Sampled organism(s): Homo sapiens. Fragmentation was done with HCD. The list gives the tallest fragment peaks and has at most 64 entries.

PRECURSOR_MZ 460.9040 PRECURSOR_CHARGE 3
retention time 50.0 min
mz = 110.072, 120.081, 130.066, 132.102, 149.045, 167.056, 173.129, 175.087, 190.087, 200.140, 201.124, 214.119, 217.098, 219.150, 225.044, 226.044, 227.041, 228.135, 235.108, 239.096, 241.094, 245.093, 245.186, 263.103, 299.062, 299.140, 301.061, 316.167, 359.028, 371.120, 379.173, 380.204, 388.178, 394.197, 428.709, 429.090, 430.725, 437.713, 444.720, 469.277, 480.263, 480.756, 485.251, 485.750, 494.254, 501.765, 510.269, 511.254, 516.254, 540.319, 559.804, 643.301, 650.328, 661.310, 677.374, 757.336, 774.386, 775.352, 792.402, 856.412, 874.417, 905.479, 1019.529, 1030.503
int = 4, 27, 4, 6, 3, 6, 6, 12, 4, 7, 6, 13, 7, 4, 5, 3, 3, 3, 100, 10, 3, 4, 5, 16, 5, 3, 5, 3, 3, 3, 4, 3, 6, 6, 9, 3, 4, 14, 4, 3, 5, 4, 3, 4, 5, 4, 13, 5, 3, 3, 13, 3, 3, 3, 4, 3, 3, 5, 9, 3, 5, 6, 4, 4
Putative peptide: DFVNLDHAHSLL 0.99
Modified residues: none
Molecular formula: C62H93N17O19
Monoisotopic mass: 1379.6834 Da
From protein: Programmed cell death protein 2-like (PDCD2L, Q9BRP1)
Protein's organism: Homo sapiens
Observed mass: 1379.690 Da
Fragment annotation:
immonium H	110.07
immonium F	120.08
y1	132.10
internal SL-CO	173.13
internal NL-CO	200.14
internal SL	201.12
internal VN	214.12
internal NL	228.14
a2	235.11
b2-H2O	245.09
y2	245.19
b2	263.10
y4	469.28
y9^2	510.27
y5	540.32
y10^2	559.80
y6	677.37
y7-H2O	774.39
y7	792.40
y8	905.48
y9	1019.53